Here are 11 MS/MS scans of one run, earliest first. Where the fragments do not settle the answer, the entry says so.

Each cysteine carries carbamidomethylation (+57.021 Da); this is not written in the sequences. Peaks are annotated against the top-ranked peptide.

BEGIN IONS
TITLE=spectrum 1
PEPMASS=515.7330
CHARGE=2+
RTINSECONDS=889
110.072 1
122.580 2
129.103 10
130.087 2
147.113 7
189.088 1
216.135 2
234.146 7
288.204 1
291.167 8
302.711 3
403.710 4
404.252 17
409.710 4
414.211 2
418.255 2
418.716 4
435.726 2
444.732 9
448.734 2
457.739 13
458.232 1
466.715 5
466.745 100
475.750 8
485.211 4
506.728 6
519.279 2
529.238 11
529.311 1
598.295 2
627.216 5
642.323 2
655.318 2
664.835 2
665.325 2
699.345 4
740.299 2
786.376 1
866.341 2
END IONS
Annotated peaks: 129.103: y1-H2O, 130.087: y1-NH3, 147.113: y1, 189.088: int(TS), 216.135: y2-H2O, 234.146: y2, 291.167: y3, 404.252: y4, 414.211: b4-H3PO4, 466.745: precursor-H3PO4^2, 506.728: precursor-H2O^2, 519.279: y5, 529.238: b5-H3PO4, 627.216: b5, 642.323: b6-H3PO4, 699.345: b7-H3PO4, 740.299: b6, 786.376: b8-H3PO4, 866.341: b8-H2O
Peptide call: RS(ph)TSDIGSK
Conf.: toss-up
Other contenders: RSTS(ph)DIGSK (long shot); RST(ph)SDIGSK (long shot)
Measured neutral mass: 1029.451 Da

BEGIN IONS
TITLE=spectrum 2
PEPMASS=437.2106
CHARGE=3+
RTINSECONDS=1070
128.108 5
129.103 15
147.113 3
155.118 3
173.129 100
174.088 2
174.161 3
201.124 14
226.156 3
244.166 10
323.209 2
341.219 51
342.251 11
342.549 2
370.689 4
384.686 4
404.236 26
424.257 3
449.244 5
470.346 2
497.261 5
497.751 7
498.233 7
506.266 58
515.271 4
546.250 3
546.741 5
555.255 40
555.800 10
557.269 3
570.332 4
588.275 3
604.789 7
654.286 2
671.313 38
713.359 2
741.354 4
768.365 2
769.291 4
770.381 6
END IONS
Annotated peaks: 129.103: y1-H2O, 147.113: y1, 173.129: a2, 201.124: b2, 226.156: y2-H2O, 244.166: y2, 323.209: y3-H2O, 341.219: y3, 424.257: y4-H3PO4, 449.244: y8-H3PO4^2, 498.233: y8^2, 506.266: y9-H3PO4^2, 546.250: y9-H2O^2, 546.741: y9-NH3^2, 555.255: y9^2, 555.800: y10-H3PO4^2, 604.789: y10^2, 770.381: b7-H2O
Peptide call: TVNSTRET(ph)PPK
Conf.: toss-up
Other contenders: TVNS(ph)TRETPPK (long shot); TVNST(ph)RETPPK (long shot)
Measured neutral mass: 1308.610 Da

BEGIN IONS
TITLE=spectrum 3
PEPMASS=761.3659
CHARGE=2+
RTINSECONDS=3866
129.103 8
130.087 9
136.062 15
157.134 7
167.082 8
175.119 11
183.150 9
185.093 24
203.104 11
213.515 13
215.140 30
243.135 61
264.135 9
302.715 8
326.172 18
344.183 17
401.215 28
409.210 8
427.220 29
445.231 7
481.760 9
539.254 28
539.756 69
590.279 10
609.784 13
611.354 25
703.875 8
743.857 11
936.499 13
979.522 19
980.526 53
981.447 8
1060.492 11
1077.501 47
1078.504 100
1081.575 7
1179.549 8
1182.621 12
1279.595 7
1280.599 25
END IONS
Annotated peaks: 175.119: y1, 185.093: int(TT-H2O), 203.104: int(TT), 215.140: a2, 243.135: b2, 326.172: b3-H2O, 344.183: b3, 401.215: y3, 427.220: b4-H2O, 445.231: b4, 539.254: y9^2, 611.354: y5, 979.522: y9-H3PO4, 1077.501: y9, 1279.595: y11
Peptide call: LETTPTTS(ph)PLPER
Conf.: likely
Other contenders: LETTPTT(ph)SPLPER (long shot); LETTPT(ph)TSPLPER (long shot)
Measured neutral mass: 1520.717 Da

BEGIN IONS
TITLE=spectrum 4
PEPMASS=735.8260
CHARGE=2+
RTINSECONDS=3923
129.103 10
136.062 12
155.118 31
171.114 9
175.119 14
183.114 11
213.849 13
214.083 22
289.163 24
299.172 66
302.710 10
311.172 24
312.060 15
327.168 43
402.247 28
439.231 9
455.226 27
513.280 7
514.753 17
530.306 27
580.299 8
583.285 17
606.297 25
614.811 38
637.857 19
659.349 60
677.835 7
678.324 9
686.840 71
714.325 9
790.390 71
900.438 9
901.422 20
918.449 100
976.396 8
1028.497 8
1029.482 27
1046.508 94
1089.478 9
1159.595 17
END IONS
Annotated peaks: 175.119: y1, 214.083: b3-H3PO4, 289.163: y2, 312.060: b3, 327.168: b4-H3PO4, 402.247: y3, 455.226: b5-H3PO4, 513.280: y4-NH3, 514.753: y8-H2O^2, 530.306: y4, 580.299: y9^2, 583.285: b6-H3PO4, 614.811: y10-H3PO4^2, 659.349: y5, 686.840: precursor-H3PO4^2, 714.325: b7-H3PO4, 790.390: y6, 900.438: y7-H2O, 901.422: y7-NH3, 918.449: y7, 1028.497: y8-H2O, 1029.482: y8-NH3, 1046.508: y8, 1159.595: y9
Peptide call: SGS(ph)IQQMEQLNR
Conf.: very likely
Other contenders: S(ph)GSIQQMEQLNR (long shot)
Precursor mass error: +2.8 ppm
Share of listed intensity explained: 74%
Measured neutral mass: 1469.637 Da

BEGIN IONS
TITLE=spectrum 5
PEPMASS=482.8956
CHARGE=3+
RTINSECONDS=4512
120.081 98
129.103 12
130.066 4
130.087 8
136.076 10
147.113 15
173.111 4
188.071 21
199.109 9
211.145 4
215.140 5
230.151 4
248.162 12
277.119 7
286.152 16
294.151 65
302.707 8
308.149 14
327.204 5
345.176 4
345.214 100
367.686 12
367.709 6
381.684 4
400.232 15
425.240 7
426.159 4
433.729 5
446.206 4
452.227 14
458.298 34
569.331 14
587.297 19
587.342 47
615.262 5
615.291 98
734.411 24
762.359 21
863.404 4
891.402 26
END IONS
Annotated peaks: 120.081: imm. F, 129.103: y1-H2O, 130.087: y1-NH3, 136.076: imm. Y, 147.113: y1, 173.111: y3^2, 199.109: int(PT), 211.145: int(IP), 230.151: y2-H2O, 248.162: y2, 277.119: int(FE), 286.152: b2, 308.149: b5-H3PO4^2, 327.204: y3-H2O, 345.214: y3, 367.709: y6^2, 381.684: b6-H3PO4^2, 446.206: b7-H3PO4^2, 452.227: b4-H3PO4, 458.298: y4, 569.331: y5-H2O, 587.342: y5, 615.291: b5-H3PO4, 734.411: y6, 762.359: b6-H3PO4, 891.402: b7-H3PO4
Peptide call: REPS(ph)YFEIPTK
Conf.: near certain
Precursor mass error: +4.0 ppm
Share of listed intensity explained: 77%
Measured neutral mass: 1445.665 Da

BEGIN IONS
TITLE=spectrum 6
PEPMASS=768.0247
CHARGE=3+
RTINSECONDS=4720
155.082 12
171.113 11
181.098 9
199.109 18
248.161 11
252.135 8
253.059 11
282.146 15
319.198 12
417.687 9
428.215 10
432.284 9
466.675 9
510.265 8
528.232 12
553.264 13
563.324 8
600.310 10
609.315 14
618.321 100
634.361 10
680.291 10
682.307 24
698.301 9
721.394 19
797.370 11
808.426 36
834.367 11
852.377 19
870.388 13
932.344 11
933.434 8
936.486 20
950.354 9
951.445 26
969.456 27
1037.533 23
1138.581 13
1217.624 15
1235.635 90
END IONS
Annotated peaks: 155.082: b2-H3PO4, 171.113: int(PT-CO), 181.098: int(PT-H2O), 199.109: int(PT), 248.161: y2, 252.135: b3-H3PO4, 253.059: b2, 319.198: y3, 428.215: int(PTTQ), 432.284: y4, 510.265: y10-H2O^2, 528.232: int(PATEE), 553.264: b6-H3PO4, 563.324: y5, 609.315: y12-H2O^2, 618.321: y12^2, 634.361: y6, 682.307: b7-H3PO4, 721.394: y7, 808.426: y8, 870.388: b9-H3PO4, 936.486: y9, 950.354: b9-H2O, 969.456: b10-H3PO4, 1037.533: y10, 1138.581: y11, 1217.624: y12-H2O, 1235.635: y12
Peptide call: AT(ph)PATEESTVPTTQSSAMLATK
Conf.: very likely
Precursor mass error: +3.3 ppm
Share of listed intensity explained: 79%
Measured neutral mass: 2301.052 Da

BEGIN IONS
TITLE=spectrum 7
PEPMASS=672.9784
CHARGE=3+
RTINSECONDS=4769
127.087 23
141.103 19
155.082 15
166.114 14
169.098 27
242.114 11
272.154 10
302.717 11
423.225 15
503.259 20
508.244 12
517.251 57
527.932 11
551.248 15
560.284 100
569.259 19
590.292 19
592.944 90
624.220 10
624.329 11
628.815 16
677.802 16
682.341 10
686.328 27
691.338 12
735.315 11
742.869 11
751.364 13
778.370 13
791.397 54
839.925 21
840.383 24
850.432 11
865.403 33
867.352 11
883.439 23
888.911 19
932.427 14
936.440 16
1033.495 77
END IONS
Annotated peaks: 242.114: int(GSP), 503.259: y5, 508.244: y11-H2O^2, 517.251: y11^2, 590.292: y6, 691.338: y7, 778.370: y8, 865.403: y9, 867.352: b8-H2O, 936.440: y10, 1033.495: y11
Peptide call: TSSES(ph)IISVPASSTSGSPSR
Conf.: long shot
Other contenders: TS(ph)SESIISVPASSTSGSPSR (long shot); TSS(ph)ESIISVPASSTSGSPSR (long shot); T(ph)SSESIISVPASSTSGSPSR (long shot)
Measured neutral mass: 2015.913 Da

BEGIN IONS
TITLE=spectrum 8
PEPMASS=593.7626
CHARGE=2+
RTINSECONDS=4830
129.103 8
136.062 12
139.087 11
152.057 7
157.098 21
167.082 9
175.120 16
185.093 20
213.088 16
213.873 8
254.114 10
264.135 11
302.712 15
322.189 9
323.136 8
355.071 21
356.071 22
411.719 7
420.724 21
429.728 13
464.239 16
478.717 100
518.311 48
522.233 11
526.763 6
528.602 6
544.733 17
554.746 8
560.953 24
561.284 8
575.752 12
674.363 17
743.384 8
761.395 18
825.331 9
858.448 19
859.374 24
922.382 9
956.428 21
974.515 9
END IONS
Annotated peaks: 157.098: int(SP-CO), 167.082: int(SP-H2O), 175.120: y1, 185.093: int(SP), 213.088: b2-H2O, 322.189: y2, 429.728: y8-H3PO4^2, 478.717: y8^2, 518.311: y4, 522.233: y9^2, 674.363: y6-H3PO4, 761.395: y7-H3PO4, 858.448: y8-H3PO4, 859.374: y7, 956.428: y8
Peptide call: (ac)-TSPSSS(ph)PVFR
Conf.: likely
Other contenders: (ac)-TSPSS(ph)SPVFR (long shot)
Measured neutral mass: 1185.511 Da

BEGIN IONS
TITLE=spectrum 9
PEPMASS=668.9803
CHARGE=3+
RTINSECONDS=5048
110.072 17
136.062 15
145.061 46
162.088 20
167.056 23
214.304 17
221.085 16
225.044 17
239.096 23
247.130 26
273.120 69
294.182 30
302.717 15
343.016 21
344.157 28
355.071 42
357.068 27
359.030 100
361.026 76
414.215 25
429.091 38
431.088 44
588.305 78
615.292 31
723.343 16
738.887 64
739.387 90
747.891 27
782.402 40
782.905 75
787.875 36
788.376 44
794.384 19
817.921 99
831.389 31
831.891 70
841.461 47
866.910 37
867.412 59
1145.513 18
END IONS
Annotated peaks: 145.061: b2, 247.130: y2, 273.120: b3, 344.157: b4, 588.305: y5, 738.887: y13-H3PO4^2, 739.387: y13-H3PO4^2 isotope, 782.402: y14-H3PO4^2, 787.875: y13^2, 788.376: y13^2 isotope, 817.921: y15-H3PO4^2, 831.389: y14^2, 841.461: y7, 866.910: y15^2, 867.412: y15^2 isotope
Peptide call: SGQASPSRPES(ph)PRPPFDL
Conf.: likely
Other contenders: SGQASPS(ph)RPESPRPPFDL (long shot)
Measured neutral mass: 2003.919 Da

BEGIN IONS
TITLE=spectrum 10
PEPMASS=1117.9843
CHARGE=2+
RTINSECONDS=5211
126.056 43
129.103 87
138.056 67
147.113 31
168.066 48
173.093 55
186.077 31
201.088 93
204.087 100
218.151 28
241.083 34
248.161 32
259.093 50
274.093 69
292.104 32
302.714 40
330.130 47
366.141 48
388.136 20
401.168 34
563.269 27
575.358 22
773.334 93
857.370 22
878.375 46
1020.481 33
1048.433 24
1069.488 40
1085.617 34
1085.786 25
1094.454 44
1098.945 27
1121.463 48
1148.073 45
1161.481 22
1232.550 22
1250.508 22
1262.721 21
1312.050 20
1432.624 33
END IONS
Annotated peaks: 129.103: y1-H2O, 147.113: y1, 173.093: b2, 218.151: y2, 575.358: y5, 857.370: b9-H2O, 1020.481: y9-H3PO4
Peptide call: ATGEESTQAEISCES(ph)PFLAK
Conf.: likely
Other contenders: ATGEESTQAEIS(ph)CESPFLAK (long shot)
Measured neutral mass: 2233.954 Da

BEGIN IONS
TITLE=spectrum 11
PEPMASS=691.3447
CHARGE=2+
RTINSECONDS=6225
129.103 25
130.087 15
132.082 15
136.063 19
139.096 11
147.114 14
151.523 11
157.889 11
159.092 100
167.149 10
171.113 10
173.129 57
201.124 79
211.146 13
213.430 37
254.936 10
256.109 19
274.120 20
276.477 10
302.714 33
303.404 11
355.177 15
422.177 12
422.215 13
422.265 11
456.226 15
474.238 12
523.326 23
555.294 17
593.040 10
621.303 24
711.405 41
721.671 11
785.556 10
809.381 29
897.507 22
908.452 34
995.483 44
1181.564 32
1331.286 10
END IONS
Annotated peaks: 129.103: y1-H2O, 130.087: y1-NH3, 147.114: y1, 159.092: imm. W, 173.129: a2, 201.124: b2, 211.146: int(PI), 256.109: int(WS-H2O), 274.120: int(WS), 456.226: b4-H2O, 474.238: b4, 523.326: y5-H3PO4, 555.294: b5-H2O, 621.303: y5, 711.405: y7-H3PO4, 809.381: y7, 897.507: y9-H3PO4, 908.452: y8, 995.483: y9, 1181.564: y10
Peptide call: SIWSVSTPS(ph)PIK
Conf.: near certain
Precursor mass error: +4.2 ppm
Share of listed intensity explained: 69%
Measured neutral mass: 1380.675 Da

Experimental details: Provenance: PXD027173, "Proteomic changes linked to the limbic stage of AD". Species of origin: Homo sapiens. Proteins were digested with trypsin. MS/MS on Q Exactive HF, fragmentation by HCD.